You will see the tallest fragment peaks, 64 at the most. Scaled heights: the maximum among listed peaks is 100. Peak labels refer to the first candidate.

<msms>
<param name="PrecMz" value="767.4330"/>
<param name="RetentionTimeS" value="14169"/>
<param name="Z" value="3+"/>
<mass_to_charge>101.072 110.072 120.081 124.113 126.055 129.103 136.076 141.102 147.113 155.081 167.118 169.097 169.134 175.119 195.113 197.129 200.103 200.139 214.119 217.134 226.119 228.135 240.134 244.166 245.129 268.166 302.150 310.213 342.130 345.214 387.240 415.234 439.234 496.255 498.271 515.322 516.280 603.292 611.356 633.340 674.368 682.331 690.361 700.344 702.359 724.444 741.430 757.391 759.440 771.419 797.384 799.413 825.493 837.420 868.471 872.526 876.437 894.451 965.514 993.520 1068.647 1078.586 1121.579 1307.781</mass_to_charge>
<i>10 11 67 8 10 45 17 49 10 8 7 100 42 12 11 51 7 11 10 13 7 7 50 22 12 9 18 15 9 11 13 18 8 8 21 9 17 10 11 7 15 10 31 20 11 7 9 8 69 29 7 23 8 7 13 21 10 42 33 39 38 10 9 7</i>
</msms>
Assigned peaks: 120.08 = immonium F, 129.10 = y1-H2O, 147.11 = y1, 167.12 = a2, 195.11 = b2, 240.13 = internal-PAA, 244.17 = y2, 268.17 = internal-VPA, 302.15 = internal-PFG, 310.21 = internal-PVL, 345.21 = y3, 415.23 = internal-LPFG, 439.23 = internal-PPPF, 496.26 = internal-PPPFG, 515.32 = y5, 516.28 = internal-PFGLT, 603.29 = internal-PPFGFG, 611.36 = internal-PVLPFG, 633.34 = b6, 690.36 = b7, 741.43 = y7-H2O, 759.44 = y7, 872.53 = y8, 876.44 = b9-H2O, 894.45 = b9, 993.52 = b10, 1068.65 = y10, 1307.78 = y13
Putative peptide: PPPPPFGFGVPAAPVLPFGLTPK
Conf.: high
Modifications: none | Molecular formula: C116H170N24O25 | Error: +0.1 ppm | Backbone bonds with an ion: 12 of 22 | Protein's organism: Homo sapiens | Observed mass: 2299.277 Da | Stretches of unproven order: P3-F6, F8-G9, P11-A13, P14-V15, P17-F18, G19-L20

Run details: Sample from Homo sapiens. Recorded for this sample: material: peripheral blood mononuclear cells; treatment: untreated control; extract: cytoplasmic proteins; method: LC-MS/MS, Q Exactive. Fragmentation mode: HCD.